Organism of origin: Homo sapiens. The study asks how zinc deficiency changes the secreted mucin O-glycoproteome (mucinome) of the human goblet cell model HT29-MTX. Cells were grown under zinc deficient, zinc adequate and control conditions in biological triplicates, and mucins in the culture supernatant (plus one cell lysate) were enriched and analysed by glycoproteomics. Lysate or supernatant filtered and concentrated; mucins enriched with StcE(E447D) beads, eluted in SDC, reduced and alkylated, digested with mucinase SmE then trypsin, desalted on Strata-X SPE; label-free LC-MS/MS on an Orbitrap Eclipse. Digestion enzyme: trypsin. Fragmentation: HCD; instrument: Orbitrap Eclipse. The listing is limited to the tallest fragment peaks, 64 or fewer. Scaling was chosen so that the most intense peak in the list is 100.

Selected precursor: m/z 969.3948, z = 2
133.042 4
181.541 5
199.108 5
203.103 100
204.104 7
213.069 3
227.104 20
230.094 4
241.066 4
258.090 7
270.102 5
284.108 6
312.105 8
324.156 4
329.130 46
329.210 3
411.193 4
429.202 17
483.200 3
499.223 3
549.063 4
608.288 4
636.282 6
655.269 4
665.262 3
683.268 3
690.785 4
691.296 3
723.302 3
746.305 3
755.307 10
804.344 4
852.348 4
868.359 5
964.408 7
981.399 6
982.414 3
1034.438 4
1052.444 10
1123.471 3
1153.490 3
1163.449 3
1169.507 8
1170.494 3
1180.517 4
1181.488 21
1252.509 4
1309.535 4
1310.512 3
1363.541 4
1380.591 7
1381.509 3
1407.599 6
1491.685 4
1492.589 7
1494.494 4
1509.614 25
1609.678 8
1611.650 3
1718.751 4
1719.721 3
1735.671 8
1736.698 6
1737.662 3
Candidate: C(+57.02)PAPGDTQHSEEAEPEPS (high)
Formula: C78H116N22O34S; Mass error: +0.3 ppm; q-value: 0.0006; Protein: Mucin-5AC (MUC5AC, P98088); Observed mass: 1936.775 Da; Peptide ends: one end was not made by the enzyme; Residues whose order the peaks leave open: C1-P2, P4-G5, D6-H9, S10-E12, P15-E16, P17-S18
Explained peaks:
133.042 4 a1
181.541 5 ?
199.108 5 int. EP-CO
203.103 100 y2
204.104 7 y2+i
213.069 3 ?
227.104 20 int. EP
230.094 4 a2
241.066 4 ?
258.090 7 b2
270.102 5 ?
284.108 6 ?
312.105 8 ?
324.156 4 int. PEP
329.130 46 b3
329.210 3 ?
411.193 4 y4-H2O
429.202 17 y4
483.200 3 b5
499.223 3 int. PGDTQ
549.063 4 ?
608.288 4 ?
636.282 6 int. PGDTQH
655.269 4 b12(2+)
665.262 3 ?
683.268 3 ?
690.785 4 b13(2+)
691.296 3 ?
723.302 3 ?
746.305 3 b14-H2O(2+)
755.307 10 b14(2+)
804.344 4 ?
852.348 4 ?
868.359 5 b16(2+)
964.408 7 b9
981.399 6 ?
982.414 3 ?
1034.438 4 ?
1052.444 10 ?
1123.471 3 ?
1153.490 3 ?
1163.449 3 b11-NH3
1169.507 8 ?
1170.494 3 ?
1180.517 4 ?
1181.488 21 ?
1252.509 4 ?
1309.535 4 b12
1310.512 3 ?
1363.541 4 b13-NH3
1380.591 7 ?
1381.509 3 ?
1407.599 6 ?
1491.685 4 ?
1492.589 7 b14-NH3
1494.494 4 ?
1509.614 25 b14
1609.678 8 y15
1611.650 3 ?
1718.751 4 ?
1719.721 3 ?
1735.671 8 b16
1736.698 6 ?
1737.662 3 ?